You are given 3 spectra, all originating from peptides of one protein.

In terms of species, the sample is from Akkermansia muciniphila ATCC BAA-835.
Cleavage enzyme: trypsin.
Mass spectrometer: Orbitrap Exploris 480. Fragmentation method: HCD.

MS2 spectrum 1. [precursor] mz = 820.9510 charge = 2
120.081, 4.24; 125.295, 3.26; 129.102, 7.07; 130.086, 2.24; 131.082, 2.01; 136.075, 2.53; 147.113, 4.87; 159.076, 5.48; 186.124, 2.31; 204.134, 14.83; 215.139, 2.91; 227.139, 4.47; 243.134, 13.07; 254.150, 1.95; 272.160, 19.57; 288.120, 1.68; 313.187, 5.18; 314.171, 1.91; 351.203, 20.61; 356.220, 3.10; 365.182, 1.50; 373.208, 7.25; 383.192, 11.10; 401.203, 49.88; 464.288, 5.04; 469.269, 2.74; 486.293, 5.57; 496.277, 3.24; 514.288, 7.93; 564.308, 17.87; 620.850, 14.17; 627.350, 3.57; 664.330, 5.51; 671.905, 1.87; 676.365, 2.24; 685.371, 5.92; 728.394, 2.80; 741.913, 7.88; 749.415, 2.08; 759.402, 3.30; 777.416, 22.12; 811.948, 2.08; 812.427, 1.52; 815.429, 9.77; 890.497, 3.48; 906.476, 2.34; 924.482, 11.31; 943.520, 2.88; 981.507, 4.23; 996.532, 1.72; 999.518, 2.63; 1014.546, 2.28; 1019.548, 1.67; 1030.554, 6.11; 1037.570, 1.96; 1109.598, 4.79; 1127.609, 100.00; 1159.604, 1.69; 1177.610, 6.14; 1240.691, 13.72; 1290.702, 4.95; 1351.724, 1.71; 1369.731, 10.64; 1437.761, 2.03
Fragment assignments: [(120.081, "imm. F"), (129.102, "y1-H2O"), (130.086, "y1-NH3"), (131.082, "a2"), (136.075, "imm. Y"), (147.113, "y1"), (159.076, "b2"), (186.124, "y2-H2O"), (204.134, "y2"), (215.139, "int(IE-CO)"), (243.134, "int(IE)"), (254.150, "b3-H2O"), (272.160, "b3"), (313.187, "int(PSK)"), (314.171, "int(AIE)"), (351.203, "y3"), (356.220, "int(IEL)"), (373.208, "a4"), (383.192, "b4-H2O"), (401.203, "b4"), (464.288, "y4"), (486.293, "a5"), (496.277, "b5-H2O"), (514.288, "b5"), (564.308, "y10 2+"), (620.850, "y11 2+"), (627.350, "y5"), (664.330, "int(PSKSTY)"), (676.365, "y12-H2O 2+"), (685.371, "y12 2+"), (728.394, "y6"), (741.913, "y13 2+"), (811.948, "parent-H2O 2+"), (812.427, "parent-NH3 2+"), (815.429, "y7"), (943.520, "y8"), (996.532, "b10-H2O"), (1014.546, "b10"), (1030.554, "y9"), (1109.598, "y10-H2O"), (1127.609, "y10"), (1159.604, "b11-H2O"), (1177.610, "b11"), (1240.691, "y11"), (1290.702, "b12"), (1351.724, "y12-H2O"), (1369.731, "y12"), (1437.761, "b13")]
Peptide call: SAIELPSKSTYIFGK
Confidence: confident, 99%
Other candidates: none close

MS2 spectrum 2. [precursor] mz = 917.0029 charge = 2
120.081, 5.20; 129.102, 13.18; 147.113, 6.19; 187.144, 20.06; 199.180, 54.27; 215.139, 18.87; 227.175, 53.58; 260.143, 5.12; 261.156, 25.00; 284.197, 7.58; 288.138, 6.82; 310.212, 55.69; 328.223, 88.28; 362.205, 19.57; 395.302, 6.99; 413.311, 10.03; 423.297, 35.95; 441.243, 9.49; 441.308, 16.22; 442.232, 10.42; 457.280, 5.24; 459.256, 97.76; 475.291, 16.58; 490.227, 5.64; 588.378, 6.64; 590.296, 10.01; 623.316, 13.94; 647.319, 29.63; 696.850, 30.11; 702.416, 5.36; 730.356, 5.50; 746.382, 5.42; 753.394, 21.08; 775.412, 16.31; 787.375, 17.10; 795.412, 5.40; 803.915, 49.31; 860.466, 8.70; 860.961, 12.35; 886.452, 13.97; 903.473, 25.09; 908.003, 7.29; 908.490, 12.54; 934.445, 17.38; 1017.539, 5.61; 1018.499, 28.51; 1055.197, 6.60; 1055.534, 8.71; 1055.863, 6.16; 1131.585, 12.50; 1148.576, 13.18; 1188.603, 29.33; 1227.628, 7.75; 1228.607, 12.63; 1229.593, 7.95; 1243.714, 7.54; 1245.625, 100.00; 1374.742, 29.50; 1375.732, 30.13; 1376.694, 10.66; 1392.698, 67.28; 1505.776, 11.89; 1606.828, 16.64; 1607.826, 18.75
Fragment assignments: [(120.081, "imm. F"), (129.102, "y1-H2O"), (147.113, "y1"), (187.144, "int(IT-CO)"), (199.180, "a2"), (215.139, "int(IT)"), (227.175, "b2"), (261.156, "y2"), (310.212, "b3-H2O"), (328.223, "b3"), (362.205, "y3"), (413.311, "a4"), (423.297, "b4-H2O"), (441.243, "y4-H2O"), (441.308, "b4"), (442.232, "y4-NH3"), (459.256, "y4"), (475.291, "int(ITLF)"), (588.378, "b5"), (590.296, "y5"), (623.316, "y12 2+"), (647.319, "y6"), (696.850, "y13 2+"), (702.416, "b7"), (753.394, "y14 2+"), (775.412, "y7"), (795.412, "y15-NH3 2+"), (803.915, "y15 2+"), (860.466, "y16 2+"), (860.961, "y16 2+ isotope"), (886.452, "y8-NH3"), (903.473, "y8"), (908.003, "parent-H2O 2+"), (908.490, "parent-NH3 2+"), (1018.499, "y9"), (1131.585, "y10"), (1188.603, "y11"), (1228.607, "y12-NH3"), (1243.714, "b12"), (1245.625, "y12"), (1374.742, "b13"), (1392.698, "y13"), (1505.776, "y14"), (1606.828, "y15"), (1607.826, "y15 isotope")]
Peptide call: IITLFGGLDQKGMPTNK
Confidence: confident, 99%
Other candidates: none close

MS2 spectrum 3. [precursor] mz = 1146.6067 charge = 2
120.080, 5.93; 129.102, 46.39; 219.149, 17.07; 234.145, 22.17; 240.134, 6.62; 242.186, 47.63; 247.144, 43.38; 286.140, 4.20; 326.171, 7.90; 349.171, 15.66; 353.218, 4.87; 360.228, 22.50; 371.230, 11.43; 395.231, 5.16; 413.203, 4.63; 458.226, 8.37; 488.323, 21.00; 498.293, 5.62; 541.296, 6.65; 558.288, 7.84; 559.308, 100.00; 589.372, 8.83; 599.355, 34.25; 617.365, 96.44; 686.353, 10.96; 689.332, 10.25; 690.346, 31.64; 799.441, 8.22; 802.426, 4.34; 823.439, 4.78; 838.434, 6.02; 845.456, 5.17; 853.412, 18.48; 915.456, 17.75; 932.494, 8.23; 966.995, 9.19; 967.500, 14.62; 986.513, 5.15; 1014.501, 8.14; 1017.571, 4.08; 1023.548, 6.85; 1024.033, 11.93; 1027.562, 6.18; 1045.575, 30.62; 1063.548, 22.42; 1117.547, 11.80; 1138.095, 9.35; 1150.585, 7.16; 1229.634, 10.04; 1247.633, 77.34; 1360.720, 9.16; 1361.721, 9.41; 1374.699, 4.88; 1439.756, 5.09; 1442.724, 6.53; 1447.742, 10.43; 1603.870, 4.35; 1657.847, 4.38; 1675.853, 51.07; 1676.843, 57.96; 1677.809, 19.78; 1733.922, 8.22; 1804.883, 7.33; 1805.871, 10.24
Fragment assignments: [(120.080, "imm. F"), (129.102, "y1-H2O"), (219.149, "a2"), (234.145, "y2"), (242.186, "int(LK)"), (247.144, "b2"), (326.171, "int(PID)"), (349.171, "y3"), (353.218, "int(LKE-H2O)"), (360.228, "b3"), (371.230, "int(LKE)"), (395.231, "int(LPSP)"), (413.203, "int(PIDS)"), (488.323, "b4"), (541.296, "y5-H2O"), (558.288, "int(PSPIY)"), (559.308, "y5"), (589.372, "a5"), (599.355, "b5-H2O"), (617.365, "b5"), (689.332, "int(PSPIYM)"), (690.346, "y6"), (845.456, "b7"), (853.412, "y7"), (915.456, "b8-NH3"), (932.494, "b8"), (966.995, "y17 2+"), (967.500, "y17 2+ isotope"), (1027.562, "b9-H2O"), (1045.575, "b9"), (1063.548, "y9"), (1138.095, "parent-NH3 2+"), (1150.585, "y10"), (1229.634, "y11-H2O"), (1247.633, "y11"), (1360.720, "y12"), (1361.721, "y12 isotope"), (1447.742, "y13"), (1657.847, "y15-H2O"), (1675.853, "y15"), (1676.843, "y15 isotope"), (1804.883, "y16"), (1805.871, "y16 isotope")]
Peptide call: FVLKEPMSLPSPIYMPIDSK
Confidence: confident, 99%
Other candidates: none close

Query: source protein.
Uncharacterized protein (Amuc_0174, B2ULX4).

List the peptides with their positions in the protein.
FVLKEPMSLPSPIYMPIDSK (73-92), IITLFGGLDQKGMPTNK (115-131), SAIELPSKSTYIFGK (195-209).

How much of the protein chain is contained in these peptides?
Coverage: 52 of 285 residues, 18%.